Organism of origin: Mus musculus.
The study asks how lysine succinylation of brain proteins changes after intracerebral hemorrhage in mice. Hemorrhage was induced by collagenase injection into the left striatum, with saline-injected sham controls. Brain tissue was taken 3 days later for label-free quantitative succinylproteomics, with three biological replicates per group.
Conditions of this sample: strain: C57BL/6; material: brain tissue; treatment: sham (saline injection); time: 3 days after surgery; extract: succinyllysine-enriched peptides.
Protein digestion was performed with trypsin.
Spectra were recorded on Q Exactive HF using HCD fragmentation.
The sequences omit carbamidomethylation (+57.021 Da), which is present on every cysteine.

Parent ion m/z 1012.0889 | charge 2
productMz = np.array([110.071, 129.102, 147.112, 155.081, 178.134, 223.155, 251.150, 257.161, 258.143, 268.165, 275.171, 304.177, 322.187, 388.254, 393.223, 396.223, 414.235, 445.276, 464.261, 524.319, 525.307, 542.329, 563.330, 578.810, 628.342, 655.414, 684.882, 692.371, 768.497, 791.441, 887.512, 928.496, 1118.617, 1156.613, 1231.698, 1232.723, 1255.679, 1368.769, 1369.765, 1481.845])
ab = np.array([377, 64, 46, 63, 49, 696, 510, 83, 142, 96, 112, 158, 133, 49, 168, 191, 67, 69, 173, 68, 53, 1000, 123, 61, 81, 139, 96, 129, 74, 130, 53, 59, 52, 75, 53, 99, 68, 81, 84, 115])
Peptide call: HIAAAVEVHK[Succinyl]VLLPGLQK
Confidence in the match: fairly confident
Other candidates: n/a
Modifications: succinylation on K10
Precursor mass error: +0.3 ppm
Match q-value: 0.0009
Protein: Fumarate hydratase, mitochondrial (Fh, P97807)
Observed mass: 2022.163 Da
Order not fixed by the main ion series: H1-I2
Explained peaks:
mz,ion
110.071,Imm-H
129.102,y1-H2O+
147.112,y1+
155.081,internal PG
223.155,a2+
251.150,b2+
257.161,y2-H2O+
258.143,y2-NH3+
268.165,internal LPG
275.171,y2+
304.177,b3-H2O+
322.187,b3+
388.254,y3+
393.223,b4+
396.223,internal PGLQ
445.276,y4+
464.261,b5+
525.307,y5-NH3+
542.329,y5+
563.330,b6+
578.810,b10++
628.342,b11++
655.414,y6+
684.882,b12++
692.371,b7+
768.497,y7+
791.441,b8+
928.496,b9+
1156.613,b10+
1232.723,y10+
1255.679,b11+
1368.769,b12+
1369.765,b12+ iso1
1481.845,b13+